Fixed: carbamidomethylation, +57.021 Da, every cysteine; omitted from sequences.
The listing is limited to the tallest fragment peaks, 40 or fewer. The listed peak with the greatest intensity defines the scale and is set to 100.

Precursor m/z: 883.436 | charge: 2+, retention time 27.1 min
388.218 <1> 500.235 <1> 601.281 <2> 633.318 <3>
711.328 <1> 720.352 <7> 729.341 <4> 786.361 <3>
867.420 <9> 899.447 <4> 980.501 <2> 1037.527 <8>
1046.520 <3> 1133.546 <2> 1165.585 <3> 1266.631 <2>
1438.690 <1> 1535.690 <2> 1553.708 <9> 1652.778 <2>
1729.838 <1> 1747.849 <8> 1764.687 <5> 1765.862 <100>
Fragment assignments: 388.218 = y4, 500.235 = b5, 601.281 = b6, 633.318 = y7, 711.328 = b7-H2O, 720.352 = y8, 729.341 = b7, 786.361 = b8, 867.420 = y9, 899.447 = b9, 980.501 = y10, 1037.527 = y11, 1046.520 = b10, 1133.546 = b11, 1165.585 = y12, 1266.631 = y13, 1438.690 = y15, 1535.690 = y16-H2O, 1553.708 = y16, 1652.778 = y17, 1765.862 = prec
Best candidate: IVDGDTQGLFSGSTGPSK, probability 99%
Modifications: none
Chemical formula: C75H120N20O29
Calculated mass: 1764.8530 Da
Intensity explained: 92%
Observed mass: 1764.857 Da

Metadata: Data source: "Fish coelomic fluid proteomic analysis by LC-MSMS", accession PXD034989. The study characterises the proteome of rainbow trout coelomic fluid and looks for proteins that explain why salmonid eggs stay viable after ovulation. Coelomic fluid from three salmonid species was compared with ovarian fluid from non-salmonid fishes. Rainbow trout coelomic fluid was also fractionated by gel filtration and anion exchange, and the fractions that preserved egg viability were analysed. Conditions of this sample: organism: Oncorhynchus mykiss. The protein sample was treated with trypsin for digestion. MS instrument: timsTOF Pro.